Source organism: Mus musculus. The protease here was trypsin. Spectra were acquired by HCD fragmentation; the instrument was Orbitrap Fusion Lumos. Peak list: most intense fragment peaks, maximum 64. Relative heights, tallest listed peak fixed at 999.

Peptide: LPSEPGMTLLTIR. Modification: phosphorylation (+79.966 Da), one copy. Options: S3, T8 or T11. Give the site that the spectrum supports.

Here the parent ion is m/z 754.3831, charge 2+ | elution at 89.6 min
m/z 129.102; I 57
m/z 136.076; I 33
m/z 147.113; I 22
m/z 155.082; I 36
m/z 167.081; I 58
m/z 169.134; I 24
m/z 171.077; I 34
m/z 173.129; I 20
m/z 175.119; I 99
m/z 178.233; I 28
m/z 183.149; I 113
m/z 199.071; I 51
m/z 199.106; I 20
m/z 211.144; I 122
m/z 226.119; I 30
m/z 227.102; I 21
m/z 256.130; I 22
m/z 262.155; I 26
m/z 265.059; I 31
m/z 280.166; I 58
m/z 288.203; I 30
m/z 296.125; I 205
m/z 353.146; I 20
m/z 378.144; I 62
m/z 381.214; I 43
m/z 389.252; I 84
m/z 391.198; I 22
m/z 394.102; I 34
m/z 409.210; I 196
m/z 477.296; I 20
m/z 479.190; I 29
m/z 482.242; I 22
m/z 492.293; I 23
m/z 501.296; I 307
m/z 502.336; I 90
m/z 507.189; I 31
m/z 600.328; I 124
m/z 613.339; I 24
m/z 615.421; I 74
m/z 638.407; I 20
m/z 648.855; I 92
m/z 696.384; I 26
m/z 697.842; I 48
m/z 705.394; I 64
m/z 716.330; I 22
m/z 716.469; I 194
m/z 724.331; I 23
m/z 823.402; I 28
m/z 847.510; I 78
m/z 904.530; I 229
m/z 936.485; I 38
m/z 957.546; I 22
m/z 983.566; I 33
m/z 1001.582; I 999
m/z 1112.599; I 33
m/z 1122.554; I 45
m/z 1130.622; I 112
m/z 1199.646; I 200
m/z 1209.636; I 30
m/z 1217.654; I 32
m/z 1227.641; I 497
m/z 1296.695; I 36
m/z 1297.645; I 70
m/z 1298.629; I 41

Site: S3. Peptide: LPS[Phospho]EPGMTLLTIR. S3 fits y9(2+) at 501.296, y8 at 904.530 and y9 at 1001.582; the alternative, T8, fails to. y9(2+) at 501.296, y8 at 904.530 and y9 at 1001.582 can be matched with the modification on S3, but not with it on T11.

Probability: 99%
Peak assignments:
| m/z | ion |
|---|---|
| 1001.582 | y9 |
| 501.296 | y9(2+) |
| 904.530 | y8 |
| 1199.646 | y11-98 |
| 409.210 | b4-98 |
| 716.469 | y6 |
| 600.328 | y11-98(2+) |
| 211.144 | b2 |
| 183.149 | a2 |
| 1130.622 | y10 |
| 175.119 | y1 |
| 648.855 | y12-98(2+) |
| 502.336 | y4 |
| 389.252 | y3 |
| 847.510 | y7 |
| 615.421 | y5 |
| 705.394 | parent-98(2+) |
| 378.144 | b3 |
| 280.166 | b3-98 |
| 697.842 | y12(2+) |
| 155.082 | int PG |
| 1296.695 | y12-98 |
| 394.102 | int PS[Phospho]E |
| 983.566 | y9-18 |
| 507.189 | b4 |
| 265.059 | int PS[Phospho] |
| 288.203 | y2 |
| 479.190 | a4 |
| 613.339 | int PGMTLL |
| 492.293 | y9-18(2+) |
| 227.102 | int EP |
| 199.106 | int EP-28 |